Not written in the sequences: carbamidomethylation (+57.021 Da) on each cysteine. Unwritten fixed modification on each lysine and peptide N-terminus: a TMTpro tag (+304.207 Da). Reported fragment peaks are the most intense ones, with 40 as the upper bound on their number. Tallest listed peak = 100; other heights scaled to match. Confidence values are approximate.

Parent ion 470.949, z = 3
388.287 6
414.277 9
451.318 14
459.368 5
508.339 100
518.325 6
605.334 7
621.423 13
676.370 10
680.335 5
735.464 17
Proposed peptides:
  HYANIGK, probability 99%
PTMs: only the fixed ones; Chemical formula: C52[13C]14H105N13[15N]4O16; Calculated monoisotopic mass: 1409.8276 Da; Matched intensity: 89%; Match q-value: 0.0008; Protein: Regulator of microtubule dynamics protein 2 (RMDN2, Q96LZ7); Organism: Homo sapiens; Measured neutral mass: 1409.825 Da; Order not shown by the fragments: H1-Y2
Fragment annotation: y1 451.318 | y2 508.339 | y3 621.423 | y4 735.464 | b2 605.334 | b3 676.370 | a1 414.277

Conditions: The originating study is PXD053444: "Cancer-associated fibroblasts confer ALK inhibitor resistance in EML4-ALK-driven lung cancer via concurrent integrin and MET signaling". The origin of the sample is Homo sapiens. Experimental condition: run type: fraction series; extract: whole proteome (no phospho-enrichment); tmt channels: vehicle (DMSO) or ALK inhibitor (AL1), monoculture or coculture with fibroblasts, 4 replicates each; fraction: 19. Digested with trypsin. Spectrometer: Q Exactive.